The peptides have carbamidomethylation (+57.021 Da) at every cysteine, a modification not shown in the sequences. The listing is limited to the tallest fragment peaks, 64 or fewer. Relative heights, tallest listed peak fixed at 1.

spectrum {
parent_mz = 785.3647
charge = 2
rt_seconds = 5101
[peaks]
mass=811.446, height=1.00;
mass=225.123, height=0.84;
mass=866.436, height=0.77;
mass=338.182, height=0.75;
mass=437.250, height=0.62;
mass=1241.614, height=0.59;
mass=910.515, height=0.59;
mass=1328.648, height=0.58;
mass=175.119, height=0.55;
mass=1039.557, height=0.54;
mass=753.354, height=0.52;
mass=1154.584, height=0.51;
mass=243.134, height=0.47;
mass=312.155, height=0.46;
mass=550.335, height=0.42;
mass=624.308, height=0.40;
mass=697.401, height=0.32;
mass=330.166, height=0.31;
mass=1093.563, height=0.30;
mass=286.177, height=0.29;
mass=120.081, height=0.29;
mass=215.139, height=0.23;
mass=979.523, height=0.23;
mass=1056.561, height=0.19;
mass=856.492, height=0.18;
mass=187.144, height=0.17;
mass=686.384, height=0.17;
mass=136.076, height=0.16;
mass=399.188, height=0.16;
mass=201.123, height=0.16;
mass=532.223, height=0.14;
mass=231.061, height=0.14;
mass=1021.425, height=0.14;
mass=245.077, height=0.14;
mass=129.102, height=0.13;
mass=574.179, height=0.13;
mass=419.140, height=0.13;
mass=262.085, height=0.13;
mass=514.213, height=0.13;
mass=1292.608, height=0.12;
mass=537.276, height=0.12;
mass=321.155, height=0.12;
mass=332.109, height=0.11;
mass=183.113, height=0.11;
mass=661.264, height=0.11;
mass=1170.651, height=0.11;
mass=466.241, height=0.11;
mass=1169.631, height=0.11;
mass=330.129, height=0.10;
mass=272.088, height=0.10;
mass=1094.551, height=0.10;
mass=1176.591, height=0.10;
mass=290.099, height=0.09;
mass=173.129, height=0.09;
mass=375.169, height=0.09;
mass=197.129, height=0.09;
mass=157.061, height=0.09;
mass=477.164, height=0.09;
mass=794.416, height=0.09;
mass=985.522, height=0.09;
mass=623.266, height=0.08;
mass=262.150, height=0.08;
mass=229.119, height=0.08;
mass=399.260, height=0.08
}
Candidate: N[+0.9840]DVM[+15.9949]NLLESAGFSR
Reliability: 0.98
PTMs: deamidation on N1 and oxidation on M4
Elemental formula: C65H104N18O25S
Theoretical neutral mass: 1568.7141 Da
Precursor mass error: +0.5 ppm
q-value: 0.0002
Protein: Structural maintenance of chromosomes protein 3 (SMC3, Q9UQE7)
Taxon: Homo sapiens
Order taken from the database: N1-D2, G11-F12
Fragment annotation: 120.08 -> imm F | 175.12 -> y1 | 231.06 -> b2 | 262.15 -> y2 | 312.16 -> internal LES-H2O | 330.13 -> b3 | 330.17 -> internal LES | 375.17 -> internal M[+15.9949]NL | 466.24 -> y4 | 477.16 -> b4 | 537.28 -> y5 | 574.18 -> b5-NH3 | 624.31 -> y6 | 753.35 -> y7 | 866.44 -> y8 | 979.52 -> y9 | 1093.56 -> y10

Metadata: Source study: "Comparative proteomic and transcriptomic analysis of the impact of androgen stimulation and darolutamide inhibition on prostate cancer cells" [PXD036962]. Source species: Homo sapiens. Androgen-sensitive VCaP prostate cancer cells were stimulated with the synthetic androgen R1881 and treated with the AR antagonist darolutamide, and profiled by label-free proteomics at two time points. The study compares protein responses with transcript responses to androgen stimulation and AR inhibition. The sample was digested using trypsin. Mass spectrometer: Q Exactive Plus. Fragmentation method: HCD.